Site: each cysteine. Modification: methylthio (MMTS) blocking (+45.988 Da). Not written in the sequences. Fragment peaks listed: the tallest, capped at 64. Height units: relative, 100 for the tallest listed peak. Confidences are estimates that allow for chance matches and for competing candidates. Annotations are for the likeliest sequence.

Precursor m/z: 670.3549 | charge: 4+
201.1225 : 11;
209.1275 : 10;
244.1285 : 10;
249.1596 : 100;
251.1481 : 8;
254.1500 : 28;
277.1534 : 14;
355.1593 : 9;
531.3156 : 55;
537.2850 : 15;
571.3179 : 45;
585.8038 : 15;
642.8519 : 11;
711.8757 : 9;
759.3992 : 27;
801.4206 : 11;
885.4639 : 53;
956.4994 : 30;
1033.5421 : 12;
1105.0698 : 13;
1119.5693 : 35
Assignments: 531.3156 y5 | 885.4639 y8 +PEQ | 956.4994 y9 +A | 1119.5693 y10 +Y | 801.4206 y21^3 | 277.1534 b2 +IY | 249.1596 a2 | 201.1225 internal SL | 251.1481 internal HL | 355.1593 internal PEQ
Rank 1: IYPPPHSLLQYHLYAPEQPSSLK
ID confidence: 60%
Other candidates: anything else (prob. 40%)

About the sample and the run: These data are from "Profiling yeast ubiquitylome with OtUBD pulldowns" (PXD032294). This one is from Saccharomyces cerevisiae. Conditions of this sample: material: whole cell lysate, affinity pulldown eluate; medium: YPD; time: mid-exponential phase. Digestion: trypsin. MS/MS acquired on Q Exactive.